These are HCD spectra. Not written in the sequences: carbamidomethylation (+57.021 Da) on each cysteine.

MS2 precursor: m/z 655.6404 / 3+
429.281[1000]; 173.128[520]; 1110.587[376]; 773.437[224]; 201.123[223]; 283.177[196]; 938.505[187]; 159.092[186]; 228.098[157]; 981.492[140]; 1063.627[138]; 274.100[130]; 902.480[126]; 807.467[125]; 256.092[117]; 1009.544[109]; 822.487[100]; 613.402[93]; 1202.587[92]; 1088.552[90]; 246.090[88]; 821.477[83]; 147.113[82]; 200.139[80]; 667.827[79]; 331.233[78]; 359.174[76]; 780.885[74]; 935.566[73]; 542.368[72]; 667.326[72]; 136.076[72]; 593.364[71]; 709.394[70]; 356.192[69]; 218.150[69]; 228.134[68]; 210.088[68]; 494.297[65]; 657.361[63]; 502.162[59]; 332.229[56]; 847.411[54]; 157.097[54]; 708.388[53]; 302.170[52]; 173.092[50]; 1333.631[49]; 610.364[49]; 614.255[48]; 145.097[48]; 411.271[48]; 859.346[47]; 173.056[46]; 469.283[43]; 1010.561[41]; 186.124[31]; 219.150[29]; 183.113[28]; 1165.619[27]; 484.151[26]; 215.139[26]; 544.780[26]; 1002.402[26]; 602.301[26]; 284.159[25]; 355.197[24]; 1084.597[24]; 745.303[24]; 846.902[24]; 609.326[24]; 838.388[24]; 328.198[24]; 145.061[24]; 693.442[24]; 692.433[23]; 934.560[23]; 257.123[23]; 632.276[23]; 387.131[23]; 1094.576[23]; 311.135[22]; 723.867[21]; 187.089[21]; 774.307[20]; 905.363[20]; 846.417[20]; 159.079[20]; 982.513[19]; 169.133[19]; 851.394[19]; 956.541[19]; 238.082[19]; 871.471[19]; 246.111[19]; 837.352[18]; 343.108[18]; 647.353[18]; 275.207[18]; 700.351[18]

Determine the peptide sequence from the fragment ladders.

The precursor is at m/z 655.6404, its charge is 3+, and its neutral mass is 1963.899 Da.

With water plus a proton (19.018) as the starting point, the y ladder from the C-terminus reads:
y1 147.113: +128.095 = K
y2 275.207: +128.094 = K
y3 332.229: +57.022 = G
y4 429.281: +97.052 = P
y5 542.368: +113.087 = L/I
y6 613.402: +71.034 = A
y7 773.437: +160.035 = C(+57.02)
y8 902.480: +129.043 = E
y9 1088.552: +186.072 = W
y10 1202.587: +114.035 = N
y11 1333.631: +131.044 = M
Remaining mass between the last y ion and MH+: 631.28 = a stretch that the mass alone does not identify

Here is the b series, read from the N-terminus and starting from a proton (1.007):
b2 173.056: +172.049 = maybe D + G; order not shown
b3 274.100: +101.044 = T
b(n) 632.276: +358.176 = a stretch that the mass alone does not identify

These singly charged ions give only part of the sequence: <gap 172.049>T<gap 358.176>MNWECALPGKK. Each L may be isoleucine.

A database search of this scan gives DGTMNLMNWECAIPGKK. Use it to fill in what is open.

- DG: calculated 172.048, observed 172.049
- MNL: calculated 358.167, observed 358.176
Calculated mass 1963.895 Da; observed 1963.899 Da.

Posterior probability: 0.99
Peak assignments:
147.113: y1 +K
275.207: y2 +K
332.229: y3 +G
429.281: y4 +P
542.368: y5 +I
613.402: y6 +A
773.437: y7 +C
902.480: y8 +E
1088.552: y9 +W
544.780: y9²⁺
1202.587: y10 +N
1333.631: y11 +M
667.326: y11²⁺
723.867: y12²⁺ +L
780.885: y13²⁺ +N
846.417: y14²⁺ +M
173.056: b2 +DG
274.100: b3 +T
632.276: b6 +MNL
411.271: y4-H2O
256.092: b3-H2O
387.131: b4-H2O
502.162: b5-NH3
614.255: b6-H2O
745.303: b7-H2O
859.346: b8-H2O
145.061: a2
246.111: a3
283.177: int. PGK
359.174: int. MNL
159.092: Imm-W
667.827: y11²⁺ M+1